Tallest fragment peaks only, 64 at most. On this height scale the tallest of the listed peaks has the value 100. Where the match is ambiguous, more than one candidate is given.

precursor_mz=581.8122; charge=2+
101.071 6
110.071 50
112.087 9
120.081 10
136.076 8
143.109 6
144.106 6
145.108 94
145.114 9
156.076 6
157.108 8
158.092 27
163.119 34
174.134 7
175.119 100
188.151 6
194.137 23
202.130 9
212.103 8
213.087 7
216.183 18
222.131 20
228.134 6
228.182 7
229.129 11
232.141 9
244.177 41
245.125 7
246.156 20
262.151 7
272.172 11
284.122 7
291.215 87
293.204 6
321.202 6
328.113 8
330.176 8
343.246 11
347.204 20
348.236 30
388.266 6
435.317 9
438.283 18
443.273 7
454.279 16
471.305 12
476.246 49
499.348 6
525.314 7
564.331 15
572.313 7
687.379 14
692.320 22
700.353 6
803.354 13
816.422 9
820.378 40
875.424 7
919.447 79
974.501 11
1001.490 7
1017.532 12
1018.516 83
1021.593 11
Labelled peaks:
* 175.12 = y(1)
* 246.16 = y(2)
* 347.20 = y(3)
* 476.25 = y(4)
* 692.32 = y(6)
* 820.38 = y(7)
* 919.45 = y(8)
* 244.18 = b(1)
* 343.25 = b(2)
* 471.31 = b(3)
* 687.38 = b(5)
* 816.42 = b(6)
* 157.11 = y(1)-H2O
* 158.09 = y(1)-NH3
* 229.13 = y(2)-NH3
* 330.18 = y(3)-NH3
* 803.35 = y(7)-NH3
* 454.28 = b(3)-NH3
* 216.18 = a(1)
* 228.13 = int. VQ
* 101.07 = imm. Q
* 112.09 = imm. R-NH3
* 145.11 = cleaved tag
What it could be: {"(itraq4)-VVQTDETAR": "very high, 99%"}
Elemental formula: C45[13C]3H83N14[15N]O18
Calculated monoisotopic mass: 1161.6112 Da
Bond coverage: 7 of 8
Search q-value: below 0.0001
From protein: Ubiquitin-like modifier-activating enzyme 6 (Uba6, Q8C7R4)
Species: Mus musculus
Neutral mass: 1161.610 Da

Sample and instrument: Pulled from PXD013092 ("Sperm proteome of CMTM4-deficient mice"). Sampled organism(s): Mus musculus. Conditions of this sample: material: sperm; itraq mix: Cmtm4 knockout and wild type. Proteolysis: trypsin. The instrument in this experiment was Q Exactive.